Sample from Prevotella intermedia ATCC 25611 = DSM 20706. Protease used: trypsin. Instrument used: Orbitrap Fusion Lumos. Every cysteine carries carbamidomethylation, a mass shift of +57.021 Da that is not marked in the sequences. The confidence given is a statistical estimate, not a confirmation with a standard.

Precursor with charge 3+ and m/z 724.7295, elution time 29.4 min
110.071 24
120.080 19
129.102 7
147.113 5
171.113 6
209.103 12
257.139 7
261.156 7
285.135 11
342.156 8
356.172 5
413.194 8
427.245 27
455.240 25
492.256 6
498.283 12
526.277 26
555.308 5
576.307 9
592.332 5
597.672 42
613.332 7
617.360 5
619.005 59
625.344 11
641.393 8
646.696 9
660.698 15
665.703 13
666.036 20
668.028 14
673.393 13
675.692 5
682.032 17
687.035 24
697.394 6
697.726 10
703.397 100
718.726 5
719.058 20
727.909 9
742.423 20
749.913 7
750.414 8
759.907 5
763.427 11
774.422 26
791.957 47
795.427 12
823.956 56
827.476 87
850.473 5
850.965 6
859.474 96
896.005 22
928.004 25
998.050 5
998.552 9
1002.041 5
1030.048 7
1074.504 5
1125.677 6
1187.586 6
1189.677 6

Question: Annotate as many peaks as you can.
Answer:
imm H: 110.071
imm F: 120.080
y1-H2O: 129.102
y1: 147.113
b2: 171.113
int. GFH: 342.156
int. FHA: 356.172
int. GFHA: 413.194
a4: 427.245
b4: 455.240
b9++: 492.256
a5: 498.283
b5: 526.277
y16+++: 619.005
b6: 625.344
y11-CH4SO++: 641.393
y17+++: 668.028
y11++: 673.393
y18+++: 687.035
p-CH4SO+++: 703.397
p-H2O+++: 718.726
p-NH3+++: 719.058
y6-NH3: 742.423
y13++: 774.422
y14-CH4SO++: 791.957
y14++: 823.956
y15-CH4SO++: 827.476
y15-H2O++: 850.473
y15-NH3++: 850.965
y15++: 859.474
y16-CH4SO++: 896.005
y16++: 928.004
y18-CH4SO++: 998.050
y18-CH4SO++ 13C: 998.552
y18++: 1030.048
y10-CH4SO: 1125.677
y10: 1189.677

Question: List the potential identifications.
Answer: IGFHAVSDRPGYIIM(+15.99)RPVK
Match probability: 0.99
Close rivals: none